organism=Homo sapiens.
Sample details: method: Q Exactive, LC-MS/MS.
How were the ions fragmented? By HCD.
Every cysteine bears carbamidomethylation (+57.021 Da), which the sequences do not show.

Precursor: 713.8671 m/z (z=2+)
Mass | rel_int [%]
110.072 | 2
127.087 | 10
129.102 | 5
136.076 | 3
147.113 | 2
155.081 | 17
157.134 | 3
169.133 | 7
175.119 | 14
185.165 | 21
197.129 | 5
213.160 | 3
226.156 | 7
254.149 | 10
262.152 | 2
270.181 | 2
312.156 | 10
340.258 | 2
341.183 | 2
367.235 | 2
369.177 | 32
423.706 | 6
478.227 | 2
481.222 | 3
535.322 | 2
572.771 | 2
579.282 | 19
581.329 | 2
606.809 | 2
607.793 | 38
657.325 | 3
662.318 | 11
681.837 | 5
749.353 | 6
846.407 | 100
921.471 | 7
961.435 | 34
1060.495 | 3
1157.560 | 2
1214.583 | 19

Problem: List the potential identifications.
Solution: LVGPVDPSSGQQSR (99%)

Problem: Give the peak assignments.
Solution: internal GP-CO (127.087), internal GP (155.081), internal PV-CO (169.133), y1 (175.119), a2 (185.165), internal PV (197.129), b2 (213.160), internal VGP (254.149), y2 (262.152), b3 (270.181), internal PVD (312.156), b4 (367.235), internal GPVD (369.177), y8^2 (423.706), y9^2 (481.222), y11^2 (579.282), b6 (581.329), y12^2 (607.793), y13^2 (657.325), y6 (662.318), y7 (749.353), y8 (846.407), y9 (961.435), y10 (1060.495), y11 (1157.560), y12 (1214.583)